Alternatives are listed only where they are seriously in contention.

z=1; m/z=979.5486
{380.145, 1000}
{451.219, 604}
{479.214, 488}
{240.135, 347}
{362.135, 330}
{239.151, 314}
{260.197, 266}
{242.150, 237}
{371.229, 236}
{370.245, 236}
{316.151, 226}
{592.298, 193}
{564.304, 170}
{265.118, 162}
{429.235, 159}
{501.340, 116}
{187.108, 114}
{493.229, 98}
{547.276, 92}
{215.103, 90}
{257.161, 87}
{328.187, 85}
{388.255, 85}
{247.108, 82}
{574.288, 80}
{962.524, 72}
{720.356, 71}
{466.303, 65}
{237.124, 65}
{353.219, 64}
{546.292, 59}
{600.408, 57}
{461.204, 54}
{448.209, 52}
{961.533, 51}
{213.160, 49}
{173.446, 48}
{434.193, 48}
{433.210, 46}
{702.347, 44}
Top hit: YTDVLQKI (very high, 99%)
Mods: none
Mass error: +2.8 ppm
Explained intensity: 72%
Cleavages seen: 5 of 7
Protein match: Epidermal growth factor receptor kinase substrate 8-like protein 1 (EPS8L1, Q8TE68)
Organism: Homo sapiens
Order taken from the database: Y1-T2, K7-I8
Annotation:
int DV-CO 187.108
int VL 213.160
int DV 215.103
a2+ 237.124
int LQ 242.150
int QK 257.161
y2+ 260.197
b2+ 265.118
int TDV 316.151
int DVL 328.187
y3-H2O+ 370.245
b3+ 380.145
y3+ 388.255
int TDVL 429.235
a4+ 451.219
b4-H2O+ 461.204
b4+ 479.214
y4+ 501.340
a5+ 564.304
b5-H2O+ 574.288
b5+ 592.298
y5+ 600.408
b6-H2O+ 702.347
b6+ 720.356
p-H2O+ 961.533
p-NH3+ 962.524

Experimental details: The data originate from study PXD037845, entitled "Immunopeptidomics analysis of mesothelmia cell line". Species: Homo sapiens. The peptides were measured without protease digestion. Spectrometer: Orbitrap Fusion.